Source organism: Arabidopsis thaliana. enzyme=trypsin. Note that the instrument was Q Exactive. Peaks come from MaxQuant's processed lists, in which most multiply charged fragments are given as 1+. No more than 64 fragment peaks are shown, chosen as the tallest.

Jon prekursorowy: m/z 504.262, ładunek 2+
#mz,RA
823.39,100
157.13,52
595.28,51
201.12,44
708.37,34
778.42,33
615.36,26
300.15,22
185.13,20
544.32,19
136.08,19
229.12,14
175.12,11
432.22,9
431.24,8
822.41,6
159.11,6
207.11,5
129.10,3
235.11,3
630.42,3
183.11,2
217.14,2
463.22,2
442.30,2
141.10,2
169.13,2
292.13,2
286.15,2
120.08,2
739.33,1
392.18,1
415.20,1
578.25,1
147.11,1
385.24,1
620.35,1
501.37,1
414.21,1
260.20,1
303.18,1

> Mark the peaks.
823.39 y6, 157.13 a2, 595.28 y4, 201.12 int. LD-CO, 708.37 y5, 300.15 b3, 185.13 b2, 136.08 immonium Y, 229.12 int. LD, 175.12 y1, 432.22 y3, 292.13 int. YQ, 286.15 y2-H2O, 392.18 int. DIY, 415.20 y3-NH3, 578.25 y4-NH3, 414.21 y3-H2O

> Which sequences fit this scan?
  ALDIYQER | 98%

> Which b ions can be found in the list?
b2 and b3.

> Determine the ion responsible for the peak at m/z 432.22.
Ion y3 is the peak at m/z 432.22: the last 3 residues (QER), charge 1+.

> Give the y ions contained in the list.
y1, y3, y4, y5 and y6.